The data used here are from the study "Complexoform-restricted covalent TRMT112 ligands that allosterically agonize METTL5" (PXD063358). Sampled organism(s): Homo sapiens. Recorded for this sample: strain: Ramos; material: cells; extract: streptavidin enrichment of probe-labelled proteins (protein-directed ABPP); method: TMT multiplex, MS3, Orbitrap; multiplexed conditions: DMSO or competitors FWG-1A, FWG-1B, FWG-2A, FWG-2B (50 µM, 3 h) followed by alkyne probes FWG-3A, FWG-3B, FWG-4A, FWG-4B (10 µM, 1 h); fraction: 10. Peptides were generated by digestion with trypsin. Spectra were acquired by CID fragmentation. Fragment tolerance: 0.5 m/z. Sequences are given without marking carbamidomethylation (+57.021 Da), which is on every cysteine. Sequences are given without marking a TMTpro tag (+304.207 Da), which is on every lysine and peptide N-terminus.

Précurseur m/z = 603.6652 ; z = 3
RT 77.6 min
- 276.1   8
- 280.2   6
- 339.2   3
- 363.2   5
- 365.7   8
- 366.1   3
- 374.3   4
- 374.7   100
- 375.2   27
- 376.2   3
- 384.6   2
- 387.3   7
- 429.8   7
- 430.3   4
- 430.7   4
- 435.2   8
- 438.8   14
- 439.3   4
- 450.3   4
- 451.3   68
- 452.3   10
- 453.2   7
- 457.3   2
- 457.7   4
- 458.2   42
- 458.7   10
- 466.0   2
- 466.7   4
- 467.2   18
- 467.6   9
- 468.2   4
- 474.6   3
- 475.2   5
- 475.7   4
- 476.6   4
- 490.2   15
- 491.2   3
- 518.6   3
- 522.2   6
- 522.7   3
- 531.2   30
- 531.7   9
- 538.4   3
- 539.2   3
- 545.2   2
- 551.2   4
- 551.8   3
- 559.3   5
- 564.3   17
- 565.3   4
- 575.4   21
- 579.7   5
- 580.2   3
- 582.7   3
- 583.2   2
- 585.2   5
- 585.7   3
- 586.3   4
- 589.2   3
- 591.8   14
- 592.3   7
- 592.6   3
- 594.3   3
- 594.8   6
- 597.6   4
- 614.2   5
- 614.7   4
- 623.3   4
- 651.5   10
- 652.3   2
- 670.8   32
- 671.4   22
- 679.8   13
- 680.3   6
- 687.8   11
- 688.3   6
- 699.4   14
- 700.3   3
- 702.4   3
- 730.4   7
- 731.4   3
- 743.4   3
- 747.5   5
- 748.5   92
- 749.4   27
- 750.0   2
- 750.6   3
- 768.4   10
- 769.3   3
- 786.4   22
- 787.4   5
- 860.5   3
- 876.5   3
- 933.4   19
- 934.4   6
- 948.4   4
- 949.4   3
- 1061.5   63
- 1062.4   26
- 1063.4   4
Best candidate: SFCSFQPSLK, probability 99%
Molecular formula: C70[13C]14H131N15[15N]4O22S
Matched intensity: 62%
Cleavages seen: 8 of 9
Protein match: WD repeat- and FYVE domain-containing protein 4 (WDFY4, Q6ZS81)
Protein positions: 2508-2517
Neutral mass: 1807.974 Da
Order not fixed by the main ion series: S1-F2
Peaks accounted for:
- y_4²⁺, 374.7
- y_5²⁺, 438.8
- y_1, 451.3
- y_1 M+1, 452.3
- b_5-H2O²⁺, 458.2
- b_5²⁺, 467.2
- b_6²⁺, 531.2
- b_2, 539.2
- y_2, 564.3
- y_2 M+1, 565.3
- y_3, 651.5
- y_3 M+1, 652.3
- b_9-H2O²⁺, 670.8
- b_9²⁺, 679.8
- b_3, 699.4
- y_4, 748.5
- y_4 M+1, 749.4
- b_4-H2O, 768.4
- b_4-H2O M+1, 769.3
- b_4, 786.4
- b_4 M+1, 787.4
- y_5, 876.5
- b_5, 933.4
- b_5 M+1, 934.4
- b_6, 1061.5
- b_6 M+1, 1062.4